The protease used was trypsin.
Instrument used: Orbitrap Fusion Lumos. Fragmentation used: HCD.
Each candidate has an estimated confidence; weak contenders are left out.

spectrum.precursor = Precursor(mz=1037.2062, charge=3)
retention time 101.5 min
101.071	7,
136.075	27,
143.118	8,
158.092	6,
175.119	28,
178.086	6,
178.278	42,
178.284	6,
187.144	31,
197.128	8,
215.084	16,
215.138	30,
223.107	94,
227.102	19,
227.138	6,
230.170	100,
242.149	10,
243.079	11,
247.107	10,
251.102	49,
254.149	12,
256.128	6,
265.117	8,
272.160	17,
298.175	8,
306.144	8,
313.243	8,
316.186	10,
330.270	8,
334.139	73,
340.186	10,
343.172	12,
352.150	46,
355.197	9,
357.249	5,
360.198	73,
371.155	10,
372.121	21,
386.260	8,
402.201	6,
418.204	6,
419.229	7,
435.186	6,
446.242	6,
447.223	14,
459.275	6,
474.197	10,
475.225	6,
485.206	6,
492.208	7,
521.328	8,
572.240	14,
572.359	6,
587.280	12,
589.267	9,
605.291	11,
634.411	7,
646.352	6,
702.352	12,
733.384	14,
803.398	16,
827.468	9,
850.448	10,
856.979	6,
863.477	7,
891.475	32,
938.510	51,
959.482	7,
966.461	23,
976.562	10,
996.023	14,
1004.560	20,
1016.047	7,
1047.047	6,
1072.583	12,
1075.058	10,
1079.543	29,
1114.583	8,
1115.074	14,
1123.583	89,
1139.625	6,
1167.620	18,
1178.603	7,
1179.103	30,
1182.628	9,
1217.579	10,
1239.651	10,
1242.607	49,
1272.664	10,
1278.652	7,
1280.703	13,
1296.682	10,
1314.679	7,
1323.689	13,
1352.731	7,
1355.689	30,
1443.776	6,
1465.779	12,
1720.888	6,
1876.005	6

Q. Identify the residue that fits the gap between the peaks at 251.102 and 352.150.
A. The distance between the peaks is 101.048, which fits the residue mass of threonine (T), 101.048.

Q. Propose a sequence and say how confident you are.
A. SYTITGLQPGTDYK[TMT6plex]IYLYTLNDNAR (almost certain, 99%)

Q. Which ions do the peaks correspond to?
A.
- 175.119: y1
- 360.198: y3
- 475.225: y4
- 589.267: y5
- 702.352: y6
- 803.398: y7
- 402.201: y7++
- 966.461: y8
- 1079.543: y9
- 1242.607: y10
- 1355.689: y11
- 856.979: y12++
- 1876.005: y13
- 938.510: y13++
- 996.023: y14++
- 1075.058: y16++
- 1123.583: y17++
- 1272.664: y20++
- 251.102: b2
- 352.150: b3
- 1072.583: b17++
- 158.092: y1-NH3
- 343.172: y3-NH3
- 572.240: y5-NH3
- 1114.583: y17-H2O++
- 1115.074: y17-NH3++
- 1178.603: y18-H2O++
- 1179.103: y18-NH3++
- 1314.679: y21-NH3++
- 334.139: b3-H2O
- 447.223: b4-H2O
- 605.291: b6-H2O
- 223.107: a2
- 187.144: internal-TI-CO
- 197.128: internal-TI-H2O
- 215.138: internal-TI
- 242.149: internal-LQ
- 247.107: internal-YT-H2O
- 254.149: internal-ITG-H2O
- 256.128: internal-PGT
- 265.117: internal-YT
- 272.160: internal-ITG
- 298.175: internal-TIT-H2O
- 316.186: internal-TIT
- 371.155: internal-PGTD
- 521.328: internal-YK[TMT6plex]
- 634.411: internal-YK[TMT6plex]I
- 891.475: internal-PGTDYK[TMT6plex]
- 101.071: immonium Q
- 136.075: immonium Y
- 230.170: cleaved tag

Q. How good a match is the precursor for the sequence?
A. The calculated m/z is 1037.2063, so the error is -0.1 ppm.

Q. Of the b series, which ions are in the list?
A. b2, b3 and b17.

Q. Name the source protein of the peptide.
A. Fibronectin (FN1, Q28275, Canis lupus), residues 1816 to 1840 (other genes whose proteins hold it: 2).

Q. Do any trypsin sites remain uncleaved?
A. The peptide has 1, after K14.